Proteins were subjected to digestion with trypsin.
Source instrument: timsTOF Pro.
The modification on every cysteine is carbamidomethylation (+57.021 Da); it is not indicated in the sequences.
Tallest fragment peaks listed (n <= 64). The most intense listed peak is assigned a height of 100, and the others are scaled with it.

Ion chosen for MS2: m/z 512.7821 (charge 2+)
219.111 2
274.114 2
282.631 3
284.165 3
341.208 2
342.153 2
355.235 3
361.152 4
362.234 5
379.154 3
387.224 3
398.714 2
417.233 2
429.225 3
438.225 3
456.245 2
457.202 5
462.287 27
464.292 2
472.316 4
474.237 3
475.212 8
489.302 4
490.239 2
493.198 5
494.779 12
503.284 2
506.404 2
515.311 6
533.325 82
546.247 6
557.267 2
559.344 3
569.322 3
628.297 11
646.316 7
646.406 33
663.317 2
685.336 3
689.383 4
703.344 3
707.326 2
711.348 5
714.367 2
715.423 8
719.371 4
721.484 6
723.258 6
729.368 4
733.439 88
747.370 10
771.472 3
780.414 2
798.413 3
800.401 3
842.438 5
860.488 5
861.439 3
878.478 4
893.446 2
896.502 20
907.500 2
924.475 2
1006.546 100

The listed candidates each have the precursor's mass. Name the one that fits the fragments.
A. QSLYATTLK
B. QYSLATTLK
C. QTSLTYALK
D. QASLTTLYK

B

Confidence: 99%
Identified fragments:
b2-H2O 274.114
b3-H2O 361.152
b3 379.154
y4 462.287
b4-H2O 474.237
b4-NH3 475.212
y5-H2O 515.311
y5 533.325
b5-NH3 546.247
b6-H2O 646.316
y6 646.406
y7-H2O 715.423
y7 733.439
b7-H2O 747.370
b8-NH3 861.439
y8-H2O 878.478
y8 896.502